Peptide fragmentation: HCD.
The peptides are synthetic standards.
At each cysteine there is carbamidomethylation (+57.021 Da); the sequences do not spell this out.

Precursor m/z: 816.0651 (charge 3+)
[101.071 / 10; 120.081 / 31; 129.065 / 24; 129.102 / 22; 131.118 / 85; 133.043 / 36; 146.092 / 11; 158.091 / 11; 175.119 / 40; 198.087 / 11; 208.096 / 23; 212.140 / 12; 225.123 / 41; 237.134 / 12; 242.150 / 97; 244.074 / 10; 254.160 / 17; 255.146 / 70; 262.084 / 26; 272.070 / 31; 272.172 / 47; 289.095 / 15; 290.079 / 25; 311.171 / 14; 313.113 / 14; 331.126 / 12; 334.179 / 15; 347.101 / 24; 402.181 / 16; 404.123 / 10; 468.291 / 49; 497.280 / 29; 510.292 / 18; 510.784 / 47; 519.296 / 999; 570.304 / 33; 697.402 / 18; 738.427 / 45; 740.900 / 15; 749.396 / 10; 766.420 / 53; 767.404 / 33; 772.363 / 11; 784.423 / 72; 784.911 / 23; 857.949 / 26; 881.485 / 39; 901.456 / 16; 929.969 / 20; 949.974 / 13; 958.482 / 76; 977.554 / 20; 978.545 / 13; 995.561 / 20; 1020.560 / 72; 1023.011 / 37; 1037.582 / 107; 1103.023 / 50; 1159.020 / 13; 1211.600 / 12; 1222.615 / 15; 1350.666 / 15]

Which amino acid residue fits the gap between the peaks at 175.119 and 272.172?
Spacing 97.053 -> proline (P), residue mass 97.053.

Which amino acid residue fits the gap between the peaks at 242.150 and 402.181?
The match is cysteine (C) with carbamidomethylation: gap 160.031, residue mass 160.031.

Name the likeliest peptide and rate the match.
IQCEGGSFSLQSDPRSTQPVPR - almost certain

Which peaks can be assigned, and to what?
m/z 175.119: y1
m/z 272.172: y2
m/z 468.291: y4
m/z 697.402: y6
m/z 784.423: y7
m/z 1037.582: y9
m/z 519.296: y9²⁺
m/z 740.900: y13²⁺
m/z 857.949: y15²⁺
m/z 901.456: y16²⁺
m/z 929.969: y17²⁺
m/z 958.482: y18²⁺
m/z 1023.011: y19²⁺
m/z 1103.023: y20²⁺
m/z 242.150: b2
m/z 402.181: b3
m/z 158.091: y1-NH3
m/z 254.160: y2-H2O
m/z 255.146: y2-NH3
m/z 766.420: y7-H2O
m/z 767.404: y7-NH3
m/z 1020.560: y9-NH3
m/z 510.292: y9-H2O²⁺
m/z 510.784: y9-NH3²⁺
m/z 1222.615: y11-NH3
m/z 1350.666: y12-NH3
m/z 949.974: y18-NH3²⁺
m/z 225.123: b2-NH3
m/z 262.084: internal-CE-CO
m/z 272.070: internal-CE-H2O
m/z 289.095: internal-QC
m/z 290.079: internal-CE
m/z 313.113: internal-QSD-H2O
m/z 331.126: internal-QSD
m/z 347.101: internal-CEG
m/z 404.123: internal-CEGG
m/z 101.071: imm Q
m/z 120.081: imm F
m/z 133.043: imm C(cam)

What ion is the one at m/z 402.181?
Ion b3 is the peak at m/z 402.181: the first 3 residues (IQC), charge 1+.

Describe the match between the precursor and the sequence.
m/z (calc) = 816.0642; error = +1.1 ppm.